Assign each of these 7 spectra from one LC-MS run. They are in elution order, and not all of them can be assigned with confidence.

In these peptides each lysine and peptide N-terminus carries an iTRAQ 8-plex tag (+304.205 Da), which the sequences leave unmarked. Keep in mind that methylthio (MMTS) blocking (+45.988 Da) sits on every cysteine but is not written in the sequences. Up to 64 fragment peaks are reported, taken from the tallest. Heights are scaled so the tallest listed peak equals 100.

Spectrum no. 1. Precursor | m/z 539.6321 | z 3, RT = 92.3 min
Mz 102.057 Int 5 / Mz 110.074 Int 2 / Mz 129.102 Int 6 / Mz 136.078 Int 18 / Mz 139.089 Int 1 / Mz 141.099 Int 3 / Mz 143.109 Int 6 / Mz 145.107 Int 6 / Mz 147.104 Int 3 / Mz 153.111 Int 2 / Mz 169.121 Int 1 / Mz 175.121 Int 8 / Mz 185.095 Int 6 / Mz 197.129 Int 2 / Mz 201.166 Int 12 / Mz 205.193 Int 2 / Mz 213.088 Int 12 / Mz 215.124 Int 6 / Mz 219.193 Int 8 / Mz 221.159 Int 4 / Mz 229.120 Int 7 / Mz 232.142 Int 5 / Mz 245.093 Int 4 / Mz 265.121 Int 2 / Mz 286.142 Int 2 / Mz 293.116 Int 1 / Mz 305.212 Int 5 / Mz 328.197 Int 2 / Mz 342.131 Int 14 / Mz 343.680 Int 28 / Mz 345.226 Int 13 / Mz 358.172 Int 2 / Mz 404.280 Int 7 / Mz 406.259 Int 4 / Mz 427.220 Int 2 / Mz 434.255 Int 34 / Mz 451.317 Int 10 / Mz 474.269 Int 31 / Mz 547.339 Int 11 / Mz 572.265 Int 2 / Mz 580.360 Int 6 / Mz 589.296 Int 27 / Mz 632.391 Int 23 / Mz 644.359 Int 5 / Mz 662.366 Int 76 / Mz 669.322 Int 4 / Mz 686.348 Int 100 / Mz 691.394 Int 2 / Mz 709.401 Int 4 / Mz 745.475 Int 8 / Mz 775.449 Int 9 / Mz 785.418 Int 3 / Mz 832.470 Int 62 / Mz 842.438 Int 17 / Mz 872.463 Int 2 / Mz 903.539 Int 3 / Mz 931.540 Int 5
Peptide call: none found

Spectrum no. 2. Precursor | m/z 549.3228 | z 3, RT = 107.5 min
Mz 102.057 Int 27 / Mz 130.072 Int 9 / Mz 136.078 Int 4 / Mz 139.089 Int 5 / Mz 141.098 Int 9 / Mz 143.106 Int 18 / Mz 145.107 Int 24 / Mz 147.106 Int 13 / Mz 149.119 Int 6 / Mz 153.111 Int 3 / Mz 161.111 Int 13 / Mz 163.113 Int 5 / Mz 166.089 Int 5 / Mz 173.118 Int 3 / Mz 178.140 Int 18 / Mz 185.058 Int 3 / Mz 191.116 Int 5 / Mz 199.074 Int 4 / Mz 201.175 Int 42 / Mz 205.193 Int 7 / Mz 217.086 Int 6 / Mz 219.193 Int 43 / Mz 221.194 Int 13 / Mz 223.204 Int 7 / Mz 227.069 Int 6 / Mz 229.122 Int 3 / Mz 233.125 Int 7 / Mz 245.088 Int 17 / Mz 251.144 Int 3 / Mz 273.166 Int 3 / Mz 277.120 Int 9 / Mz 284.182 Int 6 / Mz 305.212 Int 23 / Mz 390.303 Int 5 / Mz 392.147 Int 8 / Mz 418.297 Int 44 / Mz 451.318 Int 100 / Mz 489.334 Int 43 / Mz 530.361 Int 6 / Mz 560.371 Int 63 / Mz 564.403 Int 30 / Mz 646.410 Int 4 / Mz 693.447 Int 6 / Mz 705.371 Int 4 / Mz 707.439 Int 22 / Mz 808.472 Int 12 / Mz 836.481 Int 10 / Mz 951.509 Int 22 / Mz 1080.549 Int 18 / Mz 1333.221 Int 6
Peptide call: IAAFEDELK at M+2
Estimated confidence: 0.99
PTMs: only the fixed ones | Share of listed intensity explained: 54%
Fragment annotation: internal-FE = 277.120, cleaved tag = 305.212, a1 = 390.303, internal-FED = 392.147, b1 = 418.297, y1 = 451.318, b2 = 489.334, b3 = 560.371, y2 = 564.403, y3 = 693.447, b4 = 707.439, y4 = 808.472, b5 = 836.481, b6 = 951.509, b7 = 1080.549

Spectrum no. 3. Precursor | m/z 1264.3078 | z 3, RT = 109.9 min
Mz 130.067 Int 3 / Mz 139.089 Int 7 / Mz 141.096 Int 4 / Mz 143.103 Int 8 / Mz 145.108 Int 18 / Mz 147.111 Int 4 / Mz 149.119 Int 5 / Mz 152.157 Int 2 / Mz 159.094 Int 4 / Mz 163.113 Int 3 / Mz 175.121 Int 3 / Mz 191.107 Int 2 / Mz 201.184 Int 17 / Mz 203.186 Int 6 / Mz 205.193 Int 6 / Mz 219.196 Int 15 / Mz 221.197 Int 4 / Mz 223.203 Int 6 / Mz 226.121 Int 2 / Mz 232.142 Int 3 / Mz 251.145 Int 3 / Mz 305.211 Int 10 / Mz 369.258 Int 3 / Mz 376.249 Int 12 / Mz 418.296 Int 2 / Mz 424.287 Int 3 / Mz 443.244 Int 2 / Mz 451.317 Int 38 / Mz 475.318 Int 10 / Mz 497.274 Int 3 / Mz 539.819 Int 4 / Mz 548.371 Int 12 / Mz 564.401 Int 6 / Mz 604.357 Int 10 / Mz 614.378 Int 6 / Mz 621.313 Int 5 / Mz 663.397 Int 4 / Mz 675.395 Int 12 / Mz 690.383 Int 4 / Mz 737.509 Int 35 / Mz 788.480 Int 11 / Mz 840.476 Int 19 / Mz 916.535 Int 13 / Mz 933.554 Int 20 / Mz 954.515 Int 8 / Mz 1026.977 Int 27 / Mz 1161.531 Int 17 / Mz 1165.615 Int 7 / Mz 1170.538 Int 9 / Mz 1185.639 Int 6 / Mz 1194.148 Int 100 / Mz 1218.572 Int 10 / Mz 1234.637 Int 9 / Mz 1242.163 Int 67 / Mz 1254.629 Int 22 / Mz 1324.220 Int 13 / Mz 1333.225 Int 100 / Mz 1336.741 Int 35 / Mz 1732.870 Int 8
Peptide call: KPEDWDDEEDGEWTIPTIANPEYK at M+1
Estimated confidence: 0.90
PTMs: only the fixed ones | Share of listed intensity explained: 21%
Fragment annotation: Imm-W = 159.094, cleaved tag = 305.211, b1²⁺ = 369.258, y1 = 451.317, b4²⁺ = 539.819, y2 = 614.378, b1 = 737.509, y4 = 840.476, y5 = 954.515, b15-H2O²⁺ = 1218.572, y9 = 1336.741

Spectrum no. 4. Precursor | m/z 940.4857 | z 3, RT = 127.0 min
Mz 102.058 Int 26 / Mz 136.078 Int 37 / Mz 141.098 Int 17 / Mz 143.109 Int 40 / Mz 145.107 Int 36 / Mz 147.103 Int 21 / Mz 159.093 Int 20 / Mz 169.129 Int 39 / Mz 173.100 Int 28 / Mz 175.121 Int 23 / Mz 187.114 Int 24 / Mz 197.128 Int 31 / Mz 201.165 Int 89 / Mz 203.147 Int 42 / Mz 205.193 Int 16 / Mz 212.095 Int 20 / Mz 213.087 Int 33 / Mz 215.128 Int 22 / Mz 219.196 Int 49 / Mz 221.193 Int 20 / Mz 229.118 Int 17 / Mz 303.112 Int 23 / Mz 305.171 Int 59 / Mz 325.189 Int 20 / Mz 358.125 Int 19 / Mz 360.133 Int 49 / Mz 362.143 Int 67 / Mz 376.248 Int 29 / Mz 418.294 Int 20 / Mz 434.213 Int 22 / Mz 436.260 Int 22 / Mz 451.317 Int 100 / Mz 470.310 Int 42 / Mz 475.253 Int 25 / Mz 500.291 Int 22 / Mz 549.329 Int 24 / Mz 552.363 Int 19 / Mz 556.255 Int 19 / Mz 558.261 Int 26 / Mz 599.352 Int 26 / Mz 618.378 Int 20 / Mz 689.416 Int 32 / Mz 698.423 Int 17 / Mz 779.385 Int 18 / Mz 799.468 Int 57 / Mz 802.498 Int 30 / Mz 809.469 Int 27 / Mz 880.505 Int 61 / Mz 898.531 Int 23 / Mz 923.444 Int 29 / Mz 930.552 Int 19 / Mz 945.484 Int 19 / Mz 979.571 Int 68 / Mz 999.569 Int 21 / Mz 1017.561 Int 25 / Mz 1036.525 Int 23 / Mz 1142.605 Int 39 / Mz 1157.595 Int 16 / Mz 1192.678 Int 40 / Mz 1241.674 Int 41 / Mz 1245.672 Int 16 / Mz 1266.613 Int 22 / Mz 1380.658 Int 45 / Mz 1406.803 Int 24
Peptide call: MLDDGSLTENPVVDEVTVEPVVR at M+2
Estimated confidence: 0.95
PTMs: only the fixed ones | Share of listed intensity explained: 22%
Fragment annotation: y1 = 175.121, b1 = 436.260, y4 = 470.310, b2 = 549.329, y5 = 599.352, y6 = 698.423, b4 = 779.385, y7 = 799.468, y8 = 898.531, b6 = 923.444, b7 = 1036.525, y10 = 1142.605, y11 = 1241.674, b9 = 1266.613, b10 = 1380.658

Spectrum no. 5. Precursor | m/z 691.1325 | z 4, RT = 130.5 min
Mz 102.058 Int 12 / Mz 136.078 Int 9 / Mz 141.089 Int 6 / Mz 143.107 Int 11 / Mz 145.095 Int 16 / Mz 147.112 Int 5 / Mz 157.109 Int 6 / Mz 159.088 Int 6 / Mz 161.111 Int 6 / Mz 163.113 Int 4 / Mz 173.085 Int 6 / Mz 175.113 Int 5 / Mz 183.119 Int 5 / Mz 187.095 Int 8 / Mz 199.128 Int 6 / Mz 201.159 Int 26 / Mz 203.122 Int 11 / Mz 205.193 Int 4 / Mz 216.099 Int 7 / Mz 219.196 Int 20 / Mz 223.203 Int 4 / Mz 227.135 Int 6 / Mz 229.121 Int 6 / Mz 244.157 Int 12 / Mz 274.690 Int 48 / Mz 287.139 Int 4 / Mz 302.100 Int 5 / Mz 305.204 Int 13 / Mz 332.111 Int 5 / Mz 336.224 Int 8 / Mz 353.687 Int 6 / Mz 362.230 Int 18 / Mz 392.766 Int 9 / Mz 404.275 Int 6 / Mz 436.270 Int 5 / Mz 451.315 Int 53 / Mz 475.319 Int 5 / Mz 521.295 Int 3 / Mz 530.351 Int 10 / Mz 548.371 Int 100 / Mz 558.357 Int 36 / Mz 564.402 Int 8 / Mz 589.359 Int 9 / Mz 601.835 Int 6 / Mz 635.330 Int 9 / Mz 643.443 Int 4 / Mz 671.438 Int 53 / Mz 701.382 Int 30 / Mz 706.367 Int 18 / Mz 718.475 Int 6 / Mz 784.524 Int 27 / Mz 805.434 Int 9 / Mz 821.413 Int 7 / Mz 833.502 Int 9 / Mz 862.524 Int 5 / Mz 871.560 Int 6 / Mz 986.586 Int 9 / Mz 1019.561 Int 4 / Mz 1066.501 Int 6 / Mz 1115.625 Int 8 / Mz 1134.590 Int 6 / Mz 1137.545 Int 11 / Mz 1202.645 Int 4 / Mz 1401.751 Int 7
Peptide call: GPVLLSDESQALLN[+0.9840]GEN[+0.9840]GLPK
Estimated confidence: 0.98
PTMs: deamidation on N14 and deamidation on N17 | Share of listed intensity explained: 53%
Fragment annotation: internal-SQ = 216.099, y2²⁺ = 274.690, internal-N[+0.9840]GE = 302.100, internal-SDE = 332.111, b1 = 362.230, y1 = 451.315, a3 = 530.351, y2 = 548.371, b3 = 558.357, y3-H2O = 643.443, b4 = 671.438, y4 = 718.475, b5 = 784.524, y5 = 833.502, b6 = 871.560, b7 = 986.586, y7 = 1019.561, b8 = 1115.625, y8 = 1134.590, b9 = 1202.645, b11 = 1401.751

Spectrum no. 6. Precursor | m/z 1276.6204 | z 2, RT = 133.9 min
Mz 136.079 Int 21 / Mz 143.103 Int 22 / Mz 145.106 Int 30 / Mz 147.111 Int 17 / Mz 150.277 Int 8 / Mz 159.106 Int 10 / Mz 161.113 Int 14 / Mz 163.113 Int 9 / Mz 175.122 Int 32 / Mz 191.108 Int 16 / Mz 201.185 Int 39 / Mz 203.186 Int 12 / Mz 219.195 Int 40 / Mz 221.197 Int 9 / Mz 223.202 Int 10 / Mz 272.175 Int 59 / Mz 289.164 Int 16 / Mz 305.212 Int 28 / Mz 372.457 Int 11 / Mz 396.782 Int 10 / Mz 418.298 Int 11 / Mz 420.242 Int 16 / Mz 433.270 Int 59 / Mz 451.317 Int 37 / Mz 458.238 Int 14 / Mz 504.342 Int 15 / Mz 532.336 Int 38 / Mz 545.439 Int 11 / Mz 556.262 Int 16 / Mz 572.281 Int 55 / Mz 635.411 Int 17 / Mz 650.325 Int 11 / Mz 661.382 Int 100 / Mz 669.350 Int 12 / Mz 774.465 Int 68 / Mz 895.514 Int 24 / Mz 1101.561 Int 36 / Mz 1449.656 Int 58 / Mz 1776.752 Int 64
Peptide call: QVEIPDDFPFEIEDNPGER at M+2
Estimated confidence: 0.90
PTMs: only the fixed ones | Share of listed intensity explained: 53%
Fragment annotation: y1 = 175.122, cleaved tag = 305.212, b1 = 433.270, y4 = 458.238, a2 = 504.342, b2 = 532.336, y5 = 572.281, b3 = 661.382, b4 = 774.465, b7 = 1101.561, y12 = 1449.656, y15 = 1776.752

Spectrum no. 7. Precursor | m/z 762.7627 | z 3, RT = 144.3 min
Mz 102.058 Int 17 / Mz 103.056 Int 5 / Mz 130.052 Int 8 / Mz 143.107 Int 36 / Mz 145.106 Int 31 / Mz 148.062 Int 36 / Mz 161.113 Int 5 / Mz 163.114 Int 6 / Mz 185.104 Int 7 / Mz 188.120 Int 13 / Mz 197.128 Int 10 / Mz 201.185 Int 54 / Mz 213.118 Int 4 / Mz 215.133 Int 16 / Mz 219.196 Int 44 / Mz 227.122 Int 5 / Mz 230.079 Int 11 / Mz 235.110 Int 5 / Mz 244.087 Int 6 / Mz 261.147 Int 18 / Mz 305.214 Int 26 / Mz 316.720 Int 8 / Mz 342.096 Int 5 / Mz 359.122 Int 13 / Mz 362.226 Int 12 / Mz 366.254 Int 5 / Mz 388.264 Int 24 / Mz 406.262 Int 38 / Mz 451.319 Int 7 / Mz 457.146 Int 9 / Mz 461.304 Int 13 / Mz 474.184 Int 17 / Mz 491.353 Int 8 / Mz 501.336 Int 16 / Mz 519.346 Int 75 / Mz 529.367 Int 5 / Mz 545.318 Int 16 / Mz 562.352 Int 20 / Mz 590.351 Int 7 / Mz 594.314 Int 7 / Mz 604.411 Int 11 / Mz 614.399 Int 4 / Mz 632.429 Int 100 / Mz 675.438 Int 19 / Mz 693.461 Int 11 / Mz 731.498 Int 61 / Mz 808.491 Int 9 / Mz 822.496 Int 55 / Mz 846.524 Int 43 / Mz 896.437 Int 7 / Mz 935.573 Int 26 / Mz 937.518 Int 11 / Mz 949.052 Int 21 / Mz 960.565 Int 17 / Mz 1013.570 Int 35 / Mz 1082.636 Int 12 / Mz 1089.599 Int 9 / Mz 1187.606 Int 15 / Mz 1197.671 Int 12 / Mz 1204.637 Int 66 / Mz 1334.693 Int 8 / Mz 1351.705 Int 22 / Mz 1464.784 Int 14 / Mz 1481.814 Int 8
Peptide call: unassigned

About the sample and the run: The study's record names Lupinus albus and Lupinus mutabilis. The sample: material: embryonic axes; time: 96 h in vitro culture; medium: Heller medium. Proteins were subjected to digestion with trypsin. What were the spectra measured on? Q Exactive.